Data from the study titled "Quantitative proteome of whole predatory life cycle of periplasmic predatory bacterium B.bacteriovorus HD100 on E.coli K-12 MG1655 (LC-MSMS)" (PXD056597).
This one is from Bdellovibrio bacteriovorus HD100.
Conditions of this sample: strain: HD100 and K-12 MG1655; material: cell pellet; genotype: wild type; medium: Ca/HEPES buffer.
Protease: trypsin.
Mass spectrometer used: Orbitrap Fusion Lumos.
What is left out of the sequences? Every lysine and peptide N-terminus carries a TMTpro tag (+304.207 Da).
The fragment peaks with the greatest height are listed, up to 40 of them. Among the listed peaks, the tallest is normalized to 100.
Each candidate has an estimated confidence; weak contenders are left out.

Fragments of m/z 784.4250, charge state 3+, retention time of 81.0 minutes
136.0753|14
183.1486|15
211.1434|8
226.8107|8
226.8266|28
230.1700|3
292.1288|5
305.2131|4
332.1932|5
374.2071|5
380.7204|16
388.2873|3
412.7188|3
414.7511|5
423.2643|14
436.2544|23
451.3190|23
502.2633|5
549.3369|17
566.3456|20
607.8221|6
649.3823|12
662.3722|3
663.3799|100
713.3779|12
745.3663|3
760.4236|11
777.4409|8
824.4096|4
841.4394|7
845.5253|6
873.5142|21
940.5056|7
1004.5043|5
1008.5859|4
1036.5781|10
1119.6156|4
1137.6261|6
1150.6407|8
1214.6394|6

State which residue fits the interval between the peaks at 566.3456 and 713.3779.
The distance between the peaks is 147.0323, which fits the residue mass of methionine (M) with oxidation, 147.0354.

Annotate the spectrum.
136.0753: immonium Y
183.1486: int(PI-CO)
211.1434: int(PI)
292.1288: int(YQ)
305.2131: intact tag
374.2071: int(PIY)
436.2544: b1+
451.3190: y1+
502.2633: int(PIYQ)
549.3369: b2+
566.3456: y2+
607.8221: y7++
649.3823: y3-CH4SO+
663.3799: b3+
713.3779: y3+
777.4409: y4-CH4SO+
824.4096: y4-NH3+
841.4394: y4+
845.5253: a5+
873.5142: b5+
940.5056: y5-CH4SO+
1004.5043: y5+
1008.5859: a6+
1036.5781: b6+
1119.6156: b7-H2O+
1137.6261: b7+
1150.6407: y7-CH4SO+
1214.6394: y7+

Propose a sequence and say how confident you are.
MINPIYTPIYQM(+15.99)DK [99%]

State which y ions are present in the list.
y1, y2, y3, y4, y5 and y7.

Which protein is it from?
KAP NTPase domain-containing protein (Bd0194, Q6MR98), residues 483 to 496.

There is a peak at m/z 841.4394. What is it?
Ion: y4+. m/z: 841.4394. Corresponds to the last 4 residues (QMDK), charge 1+.